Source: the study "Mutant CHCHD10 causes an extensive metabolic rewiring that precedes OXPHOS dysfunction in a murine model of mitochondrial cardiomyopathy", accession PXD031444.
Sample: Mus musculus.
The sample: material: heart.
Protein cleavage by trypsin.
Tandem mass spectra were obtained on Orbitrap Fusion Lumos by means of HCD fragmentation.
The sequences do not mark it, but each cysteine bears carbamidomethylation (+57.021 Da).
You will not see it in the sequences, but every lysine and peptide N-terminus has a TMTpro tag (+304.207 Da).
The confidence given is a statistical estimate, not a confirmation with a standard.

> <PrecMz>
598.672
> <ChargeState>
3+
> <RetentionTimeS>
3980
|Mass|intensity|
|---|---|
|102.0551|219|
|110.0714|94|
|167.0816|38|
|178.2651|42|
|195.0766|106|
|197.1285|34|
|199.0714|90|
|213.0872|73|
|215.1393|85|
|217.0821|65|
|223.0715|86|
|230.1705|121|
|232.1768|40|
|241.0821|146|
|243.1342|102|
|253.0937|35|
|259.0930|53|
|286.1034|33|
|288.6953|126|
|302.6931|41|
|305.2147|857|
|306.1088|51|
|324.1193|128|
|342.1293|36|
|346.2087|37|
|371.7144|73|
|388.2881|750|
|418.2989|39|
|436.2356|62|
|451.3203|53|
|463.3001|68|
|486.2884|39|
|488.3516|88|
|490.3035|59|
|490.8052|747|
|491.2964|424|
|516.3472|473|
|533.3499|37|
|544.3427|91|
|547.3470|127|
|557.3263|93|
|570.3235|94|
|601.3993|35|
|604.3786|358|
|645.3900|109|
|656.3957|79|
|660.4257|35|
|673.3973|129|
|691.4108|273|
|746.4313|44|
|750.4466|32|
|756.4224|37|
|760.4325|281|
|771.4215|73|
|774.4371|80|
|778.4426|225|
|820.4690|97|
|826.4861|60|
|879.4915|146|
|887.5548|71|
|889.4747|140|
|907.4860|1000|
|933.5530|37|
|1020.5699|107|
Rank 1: LPM[Oxidation]ASSLEHGK [0.90]
Elemental formula: C66[13C]14H134N16[15N]4O23S; Matched intensity: 31%; Bonds covered: 6 of 10; Taxon: Mus musculus; Observed mass: 1792.994 Da
Ions assigned: y1 = 451.3203, y3 = 645.3900, y4 = 774.4371, b1 = 418.2989, b5 = 820.4690, b6 = 907.4860, b7 = 1020.5699, y4-18 = 756.4224, b6-18 = 889.4747, a6 = 879.4915, E immonium = 102.0551, H immonium = 110.0714, cleaved tag = 305.2147